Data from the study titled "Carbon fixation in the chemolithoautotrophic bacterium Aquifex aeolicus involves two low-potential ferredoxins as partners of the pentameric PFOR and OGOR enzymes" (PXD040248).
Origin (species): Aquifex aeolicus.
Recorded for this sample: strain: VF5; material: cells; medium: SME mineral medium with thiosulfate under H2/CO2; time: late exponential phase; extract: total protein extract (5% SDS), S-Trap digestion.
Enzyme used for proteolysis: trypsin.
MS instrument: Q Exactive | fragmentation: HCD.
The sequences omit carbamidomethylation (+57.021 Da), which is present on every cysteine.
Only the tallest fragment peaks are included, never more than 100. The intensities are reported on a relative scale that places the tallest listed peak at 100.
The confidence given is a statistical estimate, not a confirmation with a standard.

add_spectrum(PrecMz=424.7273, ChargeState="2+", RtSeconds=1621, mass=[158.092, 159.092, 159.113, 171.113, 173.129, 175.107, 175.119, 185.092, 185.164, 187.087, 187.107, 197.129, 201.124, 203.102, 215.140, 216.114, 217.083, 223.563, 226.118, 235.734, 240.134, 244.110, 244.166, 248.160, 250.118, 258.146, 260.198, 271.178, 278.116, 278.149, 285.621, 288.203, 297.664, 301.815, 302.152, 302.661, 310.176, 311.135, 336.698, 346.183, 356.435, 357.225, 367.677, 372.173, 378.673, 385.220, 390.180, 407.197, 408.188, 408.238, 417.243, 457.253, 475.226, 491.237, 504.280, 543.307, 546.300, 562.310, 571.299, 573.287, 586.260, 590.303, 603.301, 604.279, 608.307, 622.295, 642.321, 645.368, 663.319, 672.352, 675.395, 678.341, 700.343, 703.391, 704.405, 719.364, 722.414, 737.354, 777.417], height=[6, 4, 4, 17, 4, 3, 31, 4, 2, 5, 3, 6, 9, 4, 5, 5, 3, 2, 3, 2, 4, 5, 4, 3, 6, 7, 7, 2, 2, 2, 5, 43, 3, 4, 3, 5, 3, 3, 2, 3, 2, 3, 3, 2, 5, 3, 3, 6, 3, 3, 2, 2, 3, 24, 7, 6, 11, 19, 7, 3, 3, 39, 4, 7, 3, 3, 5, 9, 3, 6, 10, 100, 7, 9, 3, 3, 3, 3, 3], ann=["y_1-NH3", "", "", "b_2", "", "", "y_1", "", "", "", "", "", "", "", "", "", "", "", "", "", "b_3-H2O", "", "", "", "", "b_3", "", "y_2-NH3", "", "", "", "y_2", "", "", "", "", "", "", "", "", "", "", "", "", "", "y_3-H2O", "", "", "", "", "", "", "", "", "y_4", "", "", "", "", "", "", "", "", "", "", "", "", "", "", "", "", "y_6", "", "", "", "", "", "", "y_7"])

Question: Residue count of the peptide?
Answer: It has 8 residues.

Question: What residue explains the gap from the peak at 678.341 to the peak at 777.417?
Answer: Observed difference: 99.076. Matching residue: valine (V). Residue mass: 99.068.

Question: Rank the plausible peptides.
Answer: AVSSTDLR (confidence 98%)